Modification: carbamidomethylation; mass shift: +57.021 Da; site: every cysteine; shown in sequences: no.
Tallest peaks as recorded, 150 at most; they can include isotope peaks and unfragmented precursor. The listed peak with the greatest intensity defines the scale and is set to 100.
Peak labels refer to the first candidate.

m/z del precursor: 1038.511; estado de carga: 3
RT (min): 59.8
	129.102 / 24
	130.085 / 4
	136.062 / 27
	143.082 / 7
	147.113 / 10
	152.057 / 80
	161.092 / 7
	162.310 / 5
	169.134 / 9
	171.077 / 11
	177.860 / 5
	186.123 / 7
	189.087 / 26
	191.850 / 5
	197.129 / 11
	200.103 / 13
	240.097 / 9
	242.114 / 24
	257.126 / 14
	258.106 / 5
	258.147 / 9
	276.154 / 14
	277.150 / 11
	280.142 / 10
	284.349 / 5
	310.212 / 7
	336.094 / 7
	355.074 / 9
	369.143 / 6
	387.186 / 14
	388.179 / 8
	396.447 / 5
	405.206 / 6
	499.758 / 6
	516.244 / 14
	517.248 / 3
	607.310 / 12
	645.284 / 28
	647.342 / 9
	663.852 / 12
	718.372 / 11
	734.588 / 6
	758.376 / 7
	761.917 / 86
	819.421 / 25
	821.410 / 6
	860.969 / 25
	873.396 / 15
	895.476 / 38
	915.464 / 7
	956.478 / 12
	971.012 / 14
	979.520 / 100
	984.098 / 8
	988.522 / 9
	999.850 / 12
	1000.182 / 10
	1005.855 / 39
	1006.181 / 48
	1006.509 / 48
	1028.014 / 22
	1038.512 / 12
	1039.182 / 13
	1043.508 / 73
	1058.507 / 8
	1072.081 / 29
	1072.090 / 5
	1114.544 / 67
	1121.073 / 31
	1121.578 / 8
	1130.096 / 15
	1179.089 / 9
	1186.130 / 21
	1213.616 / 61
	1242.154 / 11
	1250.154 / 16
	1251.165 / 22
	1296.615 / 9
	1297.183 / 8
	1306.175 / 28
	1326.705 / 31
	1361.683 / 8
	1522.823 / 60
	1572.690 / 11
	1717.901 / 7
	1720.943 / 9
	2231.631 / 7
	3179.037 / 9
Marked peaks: y1 +K = 147.113 | y2 +E = 276.154 | y3 +E = 405.206 | y5 +NK = 647.342 | y6 +A = 718.372 | y7 +T = 819.421 | y8 +H = 956.478 | y9 +S = 1043.508 | y10 +A = 1114.544 | y11 +V = 1213.616 | y11(2+) = 607.310 | y12 +I = 1326.705 | y12(2+) = 663.852 | y14 +PV = 1522.823 | y14(2+) = 761.917 | y16 +PT = 1720.943 | y16(2+) = 860.969 | y21(2+) = 1121.073 | b2 +ST = 189.087 | b4 +AQ = 388.179 | b5 +Q = 516.244 | b6 +E = 645.284 | b7 +L = 758.376 | b8 +D = 873.396 | b10 +GK = 1058.507 | y1-H2O = 129.102 | y1-NH3 = 130.085 | y2-H2O = 258.147 | y3-H2O = 387.186 | y17-H3PO4(2+) = 895.476 | y19-H3PO4(2+) = 979.520 | y21-H3PO4(2+) = 1072.081 | y23-H3PO4(2+) = 1186.130 | b2-H2O = 171.077 | b3-H2O = 242.114 | b25-H3PO4(2+) = 1242.154 | b26-H3PO4(2+) = 1306.175 | a2 = 161.092 | prec-H3PO4(3+) = 1005.855 | prec(3+) = 1038.512 | internal PV-CO = 169.134 | internal GK = 186.123 | internal PV = 197.129 | internal AQ = 200.103 | internal QQ = 257.126 | internal PVI = 310.212 | internal PAS[+79.9663] = 336.094 | b5 isotope = 517.248 | prec-H3PO4(3+) isotope = 1006.181 | prec-H3PO4(3+) 2nd isotope = 1006.509 | y21(2+) isotope = 1121.578
Putative IDs:
1) STAQQELDGKPAS[+79.9663]PTPVIVASHTANKEEK	0.98
Elemental formula: C129H214N37O50P
Bond coverage: 20 of 28
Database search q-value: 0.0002
Protein: Coatomer subunit beta' (COPB2, P35606)
Species: Homo sapiens
Order taken from the database: S1-T2, A3-Q4, G9-K10, P11-S13, P14-T15, P16-V17, N25-K26

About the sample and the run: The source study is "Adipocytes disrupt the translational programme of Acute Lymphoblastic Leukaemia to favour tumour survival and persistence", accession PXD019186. Biological source: Homo sapiens. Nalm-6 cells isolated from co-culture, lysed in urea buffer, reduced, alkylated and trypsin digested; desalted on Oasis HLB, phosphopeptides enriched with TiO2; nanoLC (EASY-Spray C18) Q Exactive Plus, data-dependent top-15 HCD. The sample: strain: Nalm-6; material: leukaemia cells isolated from co-culture; health: acute lymphoblastic leukaemia; medium: RPMI 1640 with 10% FBS; extract: phosphopeptides (TiO2 enrichment). Proteolytic enzyme: trypsin.